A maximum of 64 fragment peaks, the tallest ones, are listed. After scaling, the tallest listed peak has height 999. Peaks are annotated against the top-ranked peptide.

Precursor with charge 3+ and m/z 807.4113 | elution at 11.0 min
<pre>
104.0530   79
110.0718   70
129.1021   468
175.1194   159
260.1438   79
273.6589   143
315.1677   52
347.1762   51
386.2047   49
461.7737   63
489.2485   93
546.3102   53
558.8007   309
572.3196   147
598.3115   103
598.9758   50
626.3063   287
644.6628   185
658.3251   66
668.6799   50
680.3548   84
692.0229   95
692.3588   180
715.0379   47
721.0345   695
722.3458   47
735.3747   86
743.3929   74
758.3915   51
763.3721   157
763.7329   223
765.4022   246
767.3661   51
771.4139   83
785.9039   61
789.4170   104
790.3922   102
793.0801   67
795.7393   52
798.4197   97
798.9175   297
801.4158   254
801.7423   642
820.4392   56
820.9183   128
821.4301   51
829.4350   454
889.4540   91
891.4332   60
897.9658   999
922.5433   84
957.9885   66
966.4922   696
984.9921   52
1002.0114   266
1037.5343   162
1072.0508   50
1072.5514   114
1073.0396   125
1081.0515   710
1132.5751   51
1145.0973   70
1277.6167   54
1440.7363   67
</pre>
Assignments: 175.1194 = y1, 546.3102 = y4, 273.6589 = y4^2, 572.3196 = y9^2, 680.3548 = y11^2, 765.4022 = y13^2, 829.4350 = y14^2, 897.9658 = y15^2, 966.4922 = y16^2, 1002.0114 = y17^2, 1037.5343 = y18^2, 692.0229 = y18^3, 1081.0515 = y19^2, 721.0345 = y19^3, 1145.0973 = y20^2, 763.7329 = y20^3, 260.1438 = b2, 347.1762 = b3, 489.2485 = b5, 626.3063 = b6, 763.3721 = b7, 891.4332 = b8, 1277.6167 = b12, 767.3661 = b14^2, 1073.0396 = b19^2, 658.3251 = y5-NH3, 771.4139 = y6-NH3, 386.2047 = y6-NH3^2, 820.4392 = y14-H2O^2, 820.9183 = y14-NH3^2, 889.4540 = y15-NH3^2, 957.9885 = y16-NH3^2, 1072.0508 = y19-H2O^2, 1072.5514 = y19-NH3^2, 598.3115 = a6, 735.3747 = a7, 801.4158 = precursor-H2O^3, 801.7423 = precursor-NH3^3, 104.0530 = imm M, 110.0718 = imm H, 692.3588 = y18^3 M+1
Top hit: MKSAAHHQGLSEQQVLENRTR [very high, 99%]
Formula: C99H166N36O33S; Monoisotopic mass: 2419.2139 Da; Mass error: -0.7 ppm; Bonds covered: 14 of 20; Taxon: Akkermansia muciniphila; Precursor neutral mass: 2419.212 Da

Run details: Sample from Akkermansia muciniphila ATCC BAA-835. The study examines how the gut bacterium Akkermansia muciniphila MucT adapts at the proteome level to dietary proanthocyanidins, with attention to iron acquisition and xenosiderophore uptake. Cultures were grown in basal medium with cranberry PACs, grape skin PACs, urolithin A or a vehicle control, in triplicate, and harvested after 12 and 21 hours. Conditions of this sample: strain: MucT (ATCC BAA-835); material: cells; medium: basal medium; treatment: vehicle control; time: 21 h. Proteins were digested with trypsin. Instrument = Orbitrap Exploris 480; fragmentation = HCD.